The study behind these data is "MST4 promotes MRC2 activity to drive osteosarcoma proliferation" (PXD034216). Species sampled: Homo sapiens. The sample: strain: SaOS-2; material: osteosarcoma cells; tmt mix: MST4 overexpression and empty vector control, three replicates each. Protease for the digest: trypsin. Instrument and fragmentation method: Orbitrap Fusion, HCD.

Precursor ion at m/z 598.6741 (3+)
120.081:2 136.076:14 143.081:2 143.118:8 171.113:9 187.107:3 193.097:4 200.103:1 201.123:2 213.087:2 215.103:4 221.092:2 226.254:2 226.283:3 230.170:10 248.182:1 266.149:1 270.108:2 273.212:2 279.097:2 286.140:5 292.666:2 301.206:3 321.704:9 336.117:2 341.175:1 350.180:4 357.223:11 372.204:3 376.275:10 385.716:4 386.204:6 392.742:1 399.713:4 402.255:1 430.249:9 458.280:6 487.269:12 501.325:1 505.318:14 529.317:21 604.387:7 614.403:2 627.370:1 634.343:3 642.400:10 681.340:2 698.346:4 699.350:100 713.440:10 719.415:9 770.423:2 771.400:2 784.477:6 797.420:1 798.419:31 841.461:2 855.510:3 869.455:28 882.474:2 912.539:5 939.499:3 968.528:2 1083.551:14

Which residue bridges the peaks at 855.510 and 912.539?
Spacing 57.029 -> glycine (G), residue mass 57.021.

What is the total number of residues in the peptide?
A total of 12 residues.

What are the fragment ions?
529.317 = b2, 136.076 = Imm-Y, 505.318 = y2, 357.223 = b4++, 376.275 = y1, 713.440 = b4, 230.170 = intact tag, 642.400 = b3, 719.415 = y4, 321.704 = b3++, 604.387 = y3, 458.280 = b1, 784.477 = b5, 912.539 = b7, 939.499 = y6, 855.510 = b6, 614.403 = a3, 882.474 = y5, 336.117 = internal GYD, 392.742 = b5++, 200.103 = internal AAG, 501.325 = a2

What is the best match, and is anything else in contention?
#1 [+229.1629]-K[+100.0160]ALAAAGYDVEK[+229.1629] (probable)

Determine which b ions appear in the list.
b1, b2, b3, b4, b5, b6 and b7.

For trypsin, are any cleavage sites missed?
None were missed.

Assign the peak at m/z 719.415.
Ion: y4. m/z: 719.415. Corresponds to the last 4 residues (DVEK), charge 1+.

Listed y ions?
y1, y2, y3, y4, y5 and y6.